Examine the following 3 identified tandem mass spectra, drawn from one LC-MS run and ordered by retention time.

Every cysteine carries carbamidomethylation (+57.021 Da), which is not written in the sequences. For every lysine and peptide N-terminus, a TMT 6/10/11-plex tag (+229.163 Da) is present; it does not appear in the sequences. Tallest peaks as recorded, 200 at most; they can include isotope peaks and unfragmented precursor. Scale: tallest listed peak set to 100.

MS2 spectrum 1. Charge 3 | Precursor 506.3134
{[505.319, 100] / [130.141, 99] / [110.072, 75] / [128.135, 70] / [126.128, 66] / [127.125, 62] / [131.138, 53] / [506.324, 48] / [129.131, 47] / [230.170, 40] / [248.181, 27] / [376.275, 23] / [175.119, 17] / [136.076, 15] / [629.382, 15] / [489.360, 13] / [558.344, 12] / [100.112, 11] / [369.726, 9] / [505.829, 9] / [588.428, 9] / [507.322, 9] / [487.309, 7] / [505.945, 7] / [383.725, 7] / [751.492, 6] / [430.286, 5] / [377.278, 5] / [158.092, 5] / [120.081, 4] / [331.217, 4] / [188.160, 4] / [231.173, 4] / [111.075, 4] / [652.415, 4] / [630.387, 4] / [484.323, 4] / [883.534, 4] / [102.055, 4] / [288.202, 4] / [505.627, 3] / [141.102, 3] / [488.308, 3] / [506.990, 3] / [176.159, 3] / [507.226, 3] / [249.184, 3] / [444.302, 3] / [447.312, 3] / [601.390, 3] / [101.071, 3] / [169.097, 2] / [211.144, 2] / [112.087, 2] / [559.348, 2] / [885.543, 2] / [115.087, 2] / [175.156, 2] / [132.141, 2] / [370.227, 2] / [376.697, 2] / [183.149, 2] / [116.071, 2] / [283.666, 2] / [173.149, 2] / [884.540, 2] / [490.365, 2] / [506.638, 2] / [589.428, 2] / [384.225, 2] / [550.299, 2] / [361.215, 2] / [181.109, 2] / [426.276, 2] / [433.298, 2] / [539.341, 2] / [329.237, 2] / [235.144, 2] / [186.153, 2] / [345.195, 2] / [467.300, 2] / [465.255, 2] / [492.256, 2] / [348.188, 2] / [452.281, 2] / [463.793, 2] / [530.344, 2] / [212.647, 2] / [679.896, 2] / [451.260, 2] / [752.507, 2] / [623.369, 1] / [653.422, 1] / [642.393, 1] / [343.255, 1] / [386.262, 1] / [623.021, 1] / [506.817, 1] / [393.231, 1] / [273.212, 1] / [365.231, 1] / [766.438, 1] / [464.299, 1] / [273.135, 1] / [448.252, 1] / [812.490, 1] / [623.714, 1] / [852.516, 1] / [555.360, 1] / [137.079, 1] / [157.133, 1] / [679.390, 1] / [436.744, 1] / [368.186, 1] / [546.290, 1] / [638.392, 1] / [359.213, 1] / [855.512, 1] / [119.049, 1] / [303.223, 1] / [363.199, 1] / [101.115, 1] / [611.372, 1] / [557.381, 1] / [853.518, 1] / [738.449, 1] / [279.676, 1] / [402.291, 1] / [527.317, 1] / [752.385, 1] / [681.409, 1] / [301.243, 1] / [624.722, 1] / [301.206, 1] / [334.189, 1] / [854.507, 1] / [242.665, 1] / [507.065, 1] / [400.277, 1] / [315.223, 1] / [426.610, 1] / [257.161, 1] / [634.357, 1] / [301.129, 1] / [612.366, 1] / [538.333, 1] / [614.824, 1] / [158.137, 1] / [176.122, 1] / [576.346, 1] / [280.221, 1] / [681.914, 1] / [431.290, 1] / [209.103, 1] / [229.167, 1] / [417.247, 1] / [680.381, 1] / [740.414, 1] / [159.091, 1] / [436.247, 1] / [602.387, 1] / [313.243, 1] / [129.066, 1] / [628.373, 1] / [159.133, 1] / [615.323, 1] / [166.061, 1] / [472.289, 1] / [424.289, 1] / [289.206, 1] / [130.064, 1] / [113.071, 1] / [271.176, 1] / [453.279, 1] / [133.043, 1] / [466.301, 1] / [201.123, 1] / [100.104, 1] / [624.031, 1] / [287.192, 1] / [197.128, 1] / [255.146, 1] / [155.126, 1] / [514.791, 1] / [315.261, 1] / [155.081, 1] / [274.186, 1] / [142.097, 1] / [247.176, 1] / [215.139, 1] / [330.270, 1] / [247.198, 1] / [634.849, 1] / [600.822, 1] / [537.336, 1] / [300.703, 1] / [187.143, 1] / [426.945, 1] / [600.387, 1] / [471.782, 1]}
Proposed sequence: TVQAHYVLK, probability 0.99
Mods: only the fixed ones; Neutral mass: 1515.918 Da; Specificity: one end was not made by the enzyme; Order taken from the database: none
Explained peaks: imm. Q (101.071) | imm. H (110.072) | imm. H iso1 (111.075) | tag reporter (126.128) | tag reporter (127.125) | tag reporter (128.135) | tag reporter (129.131) | tag reporter (130.141) | tag reporter (131.138) | tag reporter iso1 (132.141) | imm. Y (136.076) | imm. Y iso1 (137.079) | int AH-CO (181.109) | int AH (209.103) | cleaved tag (230.170) | cleaved tag iso1 (231.173) | int HY-CO (273.135) | int HY (301.129) | a1 (303.223) | b1 (331.217) | y1 (376.275) | y1 iso1 (377.278) | b5++ (383.725) | b5++ iso1 (384.225) | a2 (402.291) | b2 (430.286) | b2 iso1 (431.290) | b6++ (465.255) | y6-NH3++ (471.782) | y2 (489.360) | y2 iso1 (490.365) | b7++ (514.791) | a3 (530.344) | b3 (558.344) | b3 iso1 (559.348) | y3 (588.428) | y3 iso1 (589.428) | a4 (601.390) | b4-H2O (611.372) | b4 (629.382) | b4 iso1 (630.387) | a5 (738.449) | y4 (751.492) | b5 (766.438)

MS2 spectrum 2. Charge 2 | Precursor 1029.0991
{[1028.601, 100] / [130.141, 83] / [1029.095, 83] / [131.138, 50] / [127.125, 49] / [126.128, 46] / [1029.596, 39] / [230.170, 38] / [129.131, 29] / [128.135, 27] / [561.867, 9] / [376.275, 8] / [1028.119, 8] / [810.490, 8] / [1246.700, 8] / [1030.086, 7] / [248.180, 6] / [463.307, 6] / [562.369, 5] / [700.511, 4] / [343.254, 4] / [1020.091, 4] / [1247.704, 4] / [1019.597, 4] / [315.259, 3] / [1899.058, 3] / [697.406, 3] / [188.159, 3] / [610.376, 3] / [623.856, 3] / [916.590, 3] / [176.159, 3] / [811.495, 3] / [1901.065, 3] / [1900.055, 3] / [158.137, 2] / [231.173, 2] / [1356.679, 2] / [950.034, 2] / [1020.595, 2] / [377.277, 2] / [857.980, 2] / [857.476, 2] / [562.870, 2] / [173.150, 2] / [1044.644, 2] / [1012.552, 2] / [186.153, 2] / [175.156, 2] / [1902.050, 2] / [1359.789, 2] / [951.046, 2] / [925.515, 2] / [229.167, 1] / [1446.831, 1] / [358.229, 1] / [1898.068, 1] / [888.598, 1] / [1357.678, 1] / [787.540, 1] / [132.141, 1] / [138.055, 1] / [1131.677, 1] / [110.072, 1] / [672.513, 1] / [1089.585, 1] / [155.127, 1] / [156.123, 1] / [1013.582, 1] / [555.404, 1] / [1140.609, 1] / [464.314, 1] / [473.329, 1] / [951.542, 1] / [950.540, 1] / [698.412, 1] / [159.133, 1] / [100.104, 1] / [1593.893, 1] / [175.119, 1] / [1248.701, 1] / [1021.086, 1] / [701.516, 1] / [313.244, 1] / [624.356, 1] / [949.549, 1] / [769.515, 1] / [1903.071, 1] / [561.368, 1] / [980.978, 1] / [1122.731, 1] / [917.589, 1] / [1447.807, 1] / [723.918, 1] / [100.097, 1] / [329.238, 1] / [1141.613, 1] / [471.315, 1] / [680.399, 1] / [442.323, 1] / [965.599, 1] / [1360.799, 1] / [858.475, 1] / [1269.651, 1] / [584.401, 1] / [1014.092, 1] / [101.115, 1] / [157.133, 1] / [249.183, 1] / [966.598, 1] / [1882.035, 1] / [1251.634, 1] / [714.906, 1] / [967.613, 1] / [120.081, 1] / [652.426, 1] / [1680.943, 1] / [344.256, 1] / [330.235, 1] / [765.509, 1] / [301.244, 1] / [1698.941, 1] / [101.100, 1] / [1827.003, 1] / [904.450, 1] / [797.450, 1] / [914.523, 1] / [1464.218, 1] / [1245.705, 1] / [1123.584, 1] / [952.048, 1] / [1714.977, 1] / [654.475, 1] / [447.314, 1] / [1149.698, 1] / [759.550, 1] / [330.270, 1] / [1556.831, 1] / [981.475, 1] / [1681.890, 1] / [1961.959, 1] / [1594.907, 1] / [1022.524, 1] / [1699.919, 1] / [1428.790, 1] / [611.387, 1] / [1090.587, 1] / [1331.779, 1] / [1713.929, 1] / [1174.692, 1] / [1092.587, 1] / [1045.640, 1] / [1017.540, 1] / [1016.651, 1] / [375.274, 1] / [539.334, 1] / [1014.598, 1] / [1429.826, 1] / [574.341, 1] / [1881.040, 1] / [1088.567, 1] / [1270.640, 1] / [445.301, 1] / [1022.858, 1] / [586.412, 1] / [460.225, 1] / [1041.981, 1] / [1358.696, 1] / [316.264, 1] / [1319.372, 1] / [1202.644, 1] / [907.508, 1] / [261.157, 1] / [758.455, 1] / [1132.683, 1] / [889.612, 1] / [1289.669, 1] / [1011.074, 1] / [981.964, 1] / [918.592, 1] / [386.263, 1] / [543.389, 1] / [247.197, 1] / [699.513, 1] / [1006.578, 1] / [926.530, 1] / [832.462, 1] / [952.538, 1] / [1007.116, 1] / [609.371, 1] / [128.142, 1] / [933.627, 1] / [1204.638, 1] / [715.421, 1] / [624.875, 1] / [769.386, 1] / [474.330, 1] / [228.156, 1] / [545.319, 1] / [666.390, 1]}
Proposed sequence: IKSEQSDLSFSK via the M+1 peak, probability 0.99
Mods: only the fixed ones; Neutral mass: 2056.184 Da (M+1 peak); Order taken from the database: none
Explained peaks: imm. F (120.081) | tag reporter (126.128) | tag reporter (127.125) | tag reporter (128.135) | tag reporter (128.142) | tag reporter (129.131) | tag reporter (130.141) | tag reporter (131.138) | tag reporter iso1 (132.141) | cleaved tag (230.170) | cleaved tag iso1 (231.173) | a1 (315.259) | a1 iso1 (316.264) | b1 (343.254) | b1 iso1 (344.256) | y1 (376.275) | y1 iso1 (377.277) | y2-H2O (445.301) | y2 (463.307) | y2 iso1 (464.314) | int KSE (574.341) | y3 (610.376) | b7++ (623.856) | b7++ iso1 (624.356) | a2 (672.513) | b8++ (680.399) | y4 (697.406) | y4 iso1 (698.412) | b2 (700.511) | b2 iso1 (701.516) | b9-H2O++ (714.906) | b9++ (723.918) | a3 (759.550) | b3 (787.540) | b10++ (797.450) | y5 (810.490) | y5 iso1 (811.495) | y11++ (857.476) | y11++ iso1 (857.980) | y11++ iso2 (858.475) | y6-H2O (907.508) | b4 (916.590) | b4 iso1 (917.589) | b4 iso2 (918.592) | y6 (925.515) | y7 (1012.552) | a5 (1016.651) | precursor-H2O++ (1019.597) | precursor-H2O++ iso1 (1020.091) | precursor-H2O++ iso2 (1020.595) | precursor++ (1028.601) | precursor++ iso1 (1029.095) | precursor++ iso2 (1029.596) | b5 (1044.644) | b5 iso1 (1045.640) | y8-NH3 (1123.584) | b6 (1131.677) | b6 iso1 (1132.683) | y8 (1140.609) | y8 iso1 (1141.613) | b7 (1246.700) | b7 iso1 (1247.704) | b7 iso2 (1248.701) | y9-H2O (1251.634) | y9 (1269.651) | y10 (1356.679) | y10 iso1 (1357.678) | b8 (1359.789) | b8 iso1 (1360.799) | b9 (1446.831) | b10 (1593.893) | b10 iso1 (1594.907) | y11 (1713.929)

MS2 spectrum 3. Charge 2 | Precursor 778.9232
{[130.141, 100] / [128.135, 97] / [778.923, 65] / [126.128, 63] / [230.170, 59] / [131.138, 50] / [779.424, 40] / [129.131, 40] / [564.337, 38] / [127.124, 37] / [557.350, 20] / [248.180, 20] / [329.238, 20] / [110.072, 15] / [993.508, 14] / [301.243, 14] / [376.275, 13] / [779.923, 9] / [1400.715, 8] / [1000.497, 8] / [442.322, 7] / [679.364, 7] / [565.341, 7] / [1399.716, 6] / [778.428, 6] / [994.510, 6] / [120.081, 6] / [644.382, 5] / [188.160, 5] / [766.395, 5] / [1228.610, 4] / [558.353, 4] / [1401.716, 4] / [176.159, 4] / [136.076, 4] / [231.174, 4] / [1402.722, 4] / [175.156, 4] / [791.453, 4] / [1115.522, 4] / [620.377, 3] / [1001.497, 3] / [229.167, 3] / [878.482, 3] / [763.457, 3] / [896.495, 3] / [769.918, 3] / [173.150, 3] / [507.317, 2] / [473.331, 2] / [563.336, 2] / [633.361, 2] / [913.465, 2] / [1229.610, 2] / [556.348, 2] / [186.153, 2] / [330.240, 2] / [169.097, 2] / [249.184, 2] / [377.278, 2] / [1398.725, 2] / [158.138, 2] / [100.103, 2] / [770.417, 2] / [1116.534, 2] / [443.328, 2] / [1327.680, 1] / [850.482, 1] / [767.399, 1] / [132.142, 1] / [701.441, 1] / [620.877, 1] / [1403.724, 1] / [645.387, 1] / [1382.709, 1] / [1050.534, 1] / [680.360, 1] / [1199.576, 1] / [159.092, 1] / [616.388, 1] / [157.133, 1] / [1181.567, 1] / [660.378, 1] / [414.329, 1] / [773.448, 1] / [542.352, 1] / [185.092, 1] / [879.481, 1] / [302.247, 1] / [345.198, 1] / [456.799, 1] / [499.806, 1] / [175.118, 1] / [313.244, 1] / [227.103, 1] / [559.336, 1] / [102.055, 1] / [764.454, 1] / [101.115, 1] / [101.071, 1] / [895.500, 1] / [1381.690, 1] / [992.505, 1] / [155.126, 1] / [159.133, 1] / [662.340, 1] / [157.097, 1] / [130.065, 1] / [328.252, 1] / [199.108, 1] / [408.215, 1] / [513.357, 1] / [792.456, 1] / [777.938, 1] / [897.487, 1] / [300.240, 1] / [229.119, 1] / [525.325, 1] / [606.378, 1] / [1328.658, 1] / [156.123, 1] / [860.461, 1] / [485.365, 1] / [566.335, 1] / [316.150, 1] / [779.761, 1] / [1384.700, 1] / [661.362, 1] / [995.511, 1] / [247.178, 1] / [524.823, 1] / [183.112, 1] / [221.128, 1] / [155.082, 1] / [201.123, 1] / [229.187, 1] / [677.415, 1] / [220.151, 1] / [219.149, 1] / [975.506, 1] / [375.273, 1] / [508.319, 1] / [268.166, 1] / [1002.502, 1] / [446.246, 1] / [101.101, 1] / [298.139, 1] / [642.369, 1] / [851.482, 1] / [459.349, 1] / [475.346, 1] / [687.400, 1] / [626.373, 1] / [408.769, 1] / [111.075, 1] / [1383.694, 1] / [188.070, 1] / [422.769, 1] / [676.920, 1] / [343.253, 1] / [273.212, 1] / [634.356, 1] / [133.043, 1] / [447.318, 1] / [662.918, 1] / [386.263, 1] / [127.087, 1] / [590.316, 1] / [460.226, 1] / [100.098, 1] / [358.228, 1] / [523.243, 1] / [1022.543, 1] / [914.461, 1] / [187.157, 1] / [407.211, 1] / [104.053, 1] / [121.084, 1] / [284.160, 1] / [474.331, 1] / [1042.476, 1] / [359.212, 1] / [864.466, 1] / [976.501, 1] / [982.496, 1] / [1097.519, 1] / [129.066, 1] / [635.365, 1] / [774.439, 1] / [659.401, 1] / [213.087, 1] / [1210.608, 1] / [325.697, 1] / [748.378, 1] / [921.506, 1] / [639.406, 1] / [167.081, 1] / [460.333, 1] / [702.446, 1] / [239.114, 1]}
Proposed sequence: VLDSFSN[Deamidated]GMK, probability 0.99
Mods: deamidation on N7; Neutral mass: 1555.832 Da; Order taken from the database: none
Explained peaks: imm. M (104.053) | imm. F (120.081) | imm. F iso1 (121.084) | tag reporter (126.128) | tag reporter (127.124) | tag reporter (128.135) | tag reporter (129.131) | tag reporter (130.141) | tag reporter (131.138) | tag reporter iso1 (132.142) | int LD-CO (201.123) | int LD (229.119) | cleaved tag (230.170) | cleaved tag iso1 (231.174) | int LDS-H2O (298.139) | a1 (301.243) | a1 iso1 (302.247) | int LDS (316.150) | b1 (329.238) | b1 iso1 (330.240) | y1 (376.275) | y1 iso1 (377.278) | a2 (414.329) | b2 (442.322) | b2 iso1 (443.328) | y2 (507.317) | y2 iso1 (508.319) | b3 (557.350) | b3 iso1 (558.353) | y3 (564.337) | y3 iso1 (565.341) | a4 (616.388) | b4-H2O (626.373) | b4 (644.382) | b4 iso1 (645.387) | y4-NH3 (662.340) | y4 (679.364) | y5-H2O (748.378) | a5 (763.457) | a5 iso1 (764.454) | y5 (766.395) | y5 iso1 (767.399) | precursor-H2O++ (769.918) | precursor-H2O++ iso1 (770.417) | precursor++ (778.923) | precursor++ iso1 (779.424) | precursor++ iso2 (779.923) | b5 (791.453) | b5 iso1 (792.456) | a6 (850.482) | a6 iso1 (851.482) | b6 (878.482) | b6 iso1 (879.481) | y6 (913.465) | y6 iso1 (914.461) | b7-H2O (975.506) | b7-H2O iso1 (976.501) | b7 (993.508) | b7 iso1 (994.510) | b7 iso2 (995.511) | y7 (1000.497) | y7 iso1 (1001.497) | y7 iso2 (1002.502) | b8 (1050.534) | y8-H2O (1097.519) | y8 (1115.522) | y8 iso1 (1116.534) | b9 (1181.567) | y9-H2O (1210.608) | y9 (1228.610) | y9 iso1 (1229.610)

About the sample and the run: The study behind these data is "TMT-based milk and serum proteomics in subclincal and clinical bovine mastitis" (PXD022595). The sample was sourced from Bos taurus. Naturally occurring bovine mastitis was studied by quantifying milk and serum proteome changes in healthy cows, cows with subclinical mastitis and cows with clinical mastitis. Samples from individual cows were TMT sixplex labelled together with a pooled internal standard and analysed by shotgun LC-MS/MS; these runs are the serum sets. BCA protein assay; 35 µg protein reduced (DTT), alkylated (IAA), acetone-precipitated, trypsin-digested; TMT sixplex labelling with pooled internal standard; DDA LC-MS/MS on Q Exactive. Conditions of this sample: material: serum. Digested with trypsin. Instrument used: Q Exactive.